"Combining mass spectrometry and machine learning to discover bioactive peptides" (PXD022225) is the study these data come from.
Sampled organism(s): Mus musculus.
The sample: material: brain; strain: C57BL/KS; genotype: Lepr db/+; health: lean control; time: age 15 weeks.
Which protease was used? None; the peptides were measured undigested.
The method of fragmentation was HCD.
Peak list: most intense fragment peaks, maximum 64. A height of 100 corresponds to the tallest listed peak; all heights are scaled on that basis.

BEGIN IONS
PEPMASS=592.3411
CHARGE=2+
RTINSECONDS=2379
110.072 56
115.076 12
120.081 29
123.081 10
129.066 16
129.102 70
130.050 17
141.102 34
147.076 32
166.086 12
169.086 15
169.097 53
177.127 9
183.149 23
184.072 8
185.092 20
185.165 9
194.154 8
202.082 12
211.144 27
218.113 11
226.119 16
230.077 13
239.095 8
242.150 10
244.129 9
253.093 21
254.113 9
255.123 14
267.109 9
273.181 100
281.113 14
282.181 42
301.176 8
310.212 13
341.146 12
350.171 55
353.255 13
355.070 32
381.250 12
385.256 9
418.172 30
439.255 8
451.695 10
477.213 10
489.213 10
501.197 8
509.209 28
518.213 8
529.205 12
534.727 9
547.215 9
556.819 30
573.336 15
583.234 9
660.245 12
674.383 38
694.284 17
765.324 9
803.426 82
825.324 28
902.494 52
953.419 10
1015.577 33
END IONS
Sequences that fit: {"APLVETSTPLR": "99%"}
Molecular formula: C52H90N14O17 | Monoisotopic mass: 1182.6608 Da | Matched intensity: 31% | Cleavages seen: 7 of 10 | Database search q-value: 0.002 | Protein's organism: Mus musculus | Residues the ladder does not order: S7-T8, P9-R11
Peaks accounted for:
141.102	a2
169.097	b2
282.181	b3
310.212	int(PLV)
353.255	a4
381.250	b4
385.256	y3
439.255	int(PLVE)
556.819	y10 2+
573.336	y5
674.383	y6
803.426	y7
902.494	y8
1015.577	y9